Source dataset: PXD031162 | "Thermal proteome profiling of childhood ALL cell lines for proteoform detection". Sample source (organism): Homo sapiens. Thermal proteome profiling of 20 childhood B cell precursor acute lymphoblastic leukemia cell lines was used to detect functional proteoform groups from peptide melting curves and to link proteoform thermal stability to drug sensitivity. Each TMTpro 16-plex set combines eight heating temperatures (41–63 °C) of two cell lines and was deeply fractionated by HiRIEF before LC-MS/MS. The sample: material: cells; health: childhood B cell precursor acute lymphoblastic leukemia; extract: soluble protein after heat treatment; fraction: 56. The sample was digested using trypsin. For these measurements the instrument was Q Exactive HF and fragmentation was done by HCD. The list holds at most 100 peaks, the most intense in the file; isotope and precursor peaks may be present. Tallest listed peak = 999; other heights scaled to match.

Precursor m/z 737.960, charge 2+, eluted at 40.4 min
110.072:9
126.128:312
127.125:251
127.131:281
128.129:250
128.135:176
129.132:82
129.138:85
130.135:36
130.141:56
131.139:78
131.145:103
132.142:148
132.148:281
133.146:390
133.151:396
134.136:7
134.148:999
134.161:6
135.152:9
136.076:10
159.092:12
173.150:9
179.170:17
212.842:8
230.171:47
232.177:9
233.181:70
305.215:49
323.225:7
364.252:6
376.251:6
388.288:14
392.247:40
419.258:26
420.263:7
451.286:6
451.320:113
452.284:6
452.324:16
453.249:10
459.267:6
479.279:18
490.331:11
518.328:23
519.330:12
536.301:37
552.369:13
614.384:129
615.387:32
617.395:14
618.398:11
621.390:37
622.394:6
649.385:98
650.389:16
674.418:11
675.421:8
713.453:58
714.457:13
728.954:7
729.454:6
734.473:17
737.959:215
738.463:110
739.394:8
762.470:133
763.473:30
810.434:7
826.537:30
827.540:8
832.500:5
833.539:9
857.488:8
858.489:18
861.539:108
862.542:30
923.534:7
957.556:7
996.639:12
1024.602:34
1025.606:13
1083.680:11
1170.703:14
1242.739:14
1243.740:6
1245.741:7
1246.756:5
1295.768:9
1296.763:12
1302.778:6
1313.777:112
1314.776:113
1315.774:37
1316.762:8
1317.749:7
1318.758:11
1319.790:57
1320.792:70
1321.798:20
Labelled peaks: 451.320 [y1+] | 614.384 [y2+] | 713.453 [y3+] | 826.537 [y4+] | 996.639 [y6+] | 1083.680 [y7+] | 392.247 [b1+] | 479.279 [b2+] | 536.301 [b3+] | 649.385 [b4+] | 762.470 [b5+] | 861.539 [b6+] | 1024.602 [b7+] | 364.252 [a1+] | 451.286 [a2+] | 621.390 [a4+] | 734.473 [a5+] | 833.539 [a6+] | 728.954 [precursor-H2O++] | 737.959 [precursor++] | 136.076 [Y immonium] | 305.215 [whole tag] | 126.128 [tag reporter] | 127.125 [tag reporter] | 127.131 [tag reporter] | 128.129 [tag reporter] | 128.135 [tag reporter] | 129.132 [tag reporter] | 129.138 [tag reporter] | 130.135 [tag reporter] | 130.141 [tag reporter] | 131.139 [tag reporter] | 131.145 [tag reporter] | 132.142 [tag reporter] | 132.148 [tag reporter] | 133.146 [tag reporter] | 133.151 [tag reporter] | 134.148 [tag reporter] | 134.161 [tag reporter] | 135.152 [tag reporter] | 452.324 [y1+ iso1] | 615.387 [y2+ iso1] | 622.394 [a4+ iso1] | 650.389 [b4+ iso1] | 714.457 [y3+ iso1] | 729.454 [precursor-H2O++ iso1] | 738.463 [precursor++ iso1] | 763.473 [b5+ iso1] | 827.540 [y4+ iso1] | 862.542 [b6+ iso1] | 1025.606 [b7+ iso1]
Sequences that fit:
  [+304.2071]-SSGLLVYK[+304.2071] (99%)
PTMs: a TMTpro tag on the N-terminus and a TMTpro tag on K8
Elemental formula: C56[13C]14H117N11[15N]4O18
Calculated mass: 1473.9052 Da
Intensity explained: 85%
Backbone bonds with an ion: 7 of 7
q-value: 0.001
Organism: Homo sapiens
Specificity: one end was not made by the enzyme
Residues whose order the peaks leave open: none